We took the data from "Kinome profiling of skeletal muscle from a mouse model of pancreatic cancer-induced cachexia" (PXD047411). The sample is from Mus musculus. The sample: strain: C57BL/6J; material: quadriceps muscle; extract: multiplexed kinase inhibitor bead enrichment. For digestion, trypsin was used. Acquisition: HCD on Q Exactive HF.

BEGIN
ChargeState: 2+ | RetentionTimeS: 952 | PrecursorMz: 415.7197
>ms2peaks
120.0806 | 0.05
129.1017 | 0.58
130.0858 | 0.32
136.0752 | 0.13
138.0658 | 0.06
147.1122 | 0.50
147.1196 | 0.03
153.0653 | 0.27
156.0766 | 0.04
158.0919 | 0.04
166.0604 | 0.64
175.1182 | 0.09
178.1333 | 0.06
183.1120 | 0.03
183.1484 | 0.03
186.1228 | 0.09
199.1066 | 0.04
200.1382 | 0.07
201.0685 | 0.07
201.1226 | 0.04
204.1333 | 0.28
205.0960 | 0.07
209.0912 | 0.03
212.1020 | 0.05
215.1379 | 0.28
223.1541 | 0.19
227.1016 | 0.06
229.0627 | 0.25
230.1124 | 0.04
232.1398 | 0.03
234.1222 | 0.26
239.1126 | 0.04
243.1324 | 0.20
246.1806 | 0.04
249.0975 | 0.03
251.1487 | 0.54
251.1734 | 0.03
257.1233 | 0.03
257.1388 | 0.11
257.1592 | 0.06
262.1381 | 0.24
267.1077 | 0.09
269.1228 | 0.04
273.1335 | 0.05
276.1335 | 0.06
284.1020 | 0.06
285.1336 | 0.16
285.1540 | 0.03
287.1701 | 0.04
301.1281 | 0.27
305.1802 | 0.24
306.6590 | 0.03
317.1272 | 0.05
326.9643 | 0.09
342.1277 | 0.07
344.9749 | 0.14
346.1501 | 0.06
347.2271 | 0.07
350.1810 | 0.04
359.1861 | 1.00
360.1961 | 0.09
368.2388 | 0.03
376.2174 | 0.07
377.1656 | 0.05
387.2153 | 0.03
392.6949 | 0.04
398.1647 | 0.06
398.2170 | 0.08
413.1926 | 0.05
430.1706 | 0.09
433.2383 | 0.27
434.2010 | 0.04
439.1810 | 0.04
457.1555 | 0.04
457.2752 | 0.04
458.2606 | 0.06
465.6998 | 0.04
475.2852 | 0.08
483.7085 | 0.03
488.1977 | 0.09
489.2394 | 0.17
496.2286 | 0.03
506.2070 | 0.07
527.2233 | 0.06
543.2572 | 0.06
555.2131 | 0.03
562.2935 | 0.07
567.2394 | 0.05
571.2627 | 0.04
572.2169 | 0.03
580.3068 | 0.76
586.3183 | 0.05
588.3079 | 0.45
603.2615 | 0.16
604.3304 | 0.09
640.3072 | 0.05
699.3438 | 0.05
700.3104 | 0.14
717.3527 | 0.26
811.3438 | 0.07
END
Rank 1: LEVEQGR 99%
Modifications: none
Elemental formula: C34H59N11O13
Bonds covered: 6 of 6
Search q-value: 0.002
Stretches of unproven order: none
Assignments:
588.3079	y5
215.1379	a2
717.3527	y6
243.1324	b2
489.2394	y4
175.1182	y1
360.1961	y3
699.3438	y6-H2O
158.0919	y1-NH3
232.1398	y2
Likely interfering peptide: IHFGATGK (2+), giving y1 147.1122, y2 204.1333, b2 251.1487, y3 305.1802, y4 376.2174, b3 398.2170, y5 433.2383, y6 580.3068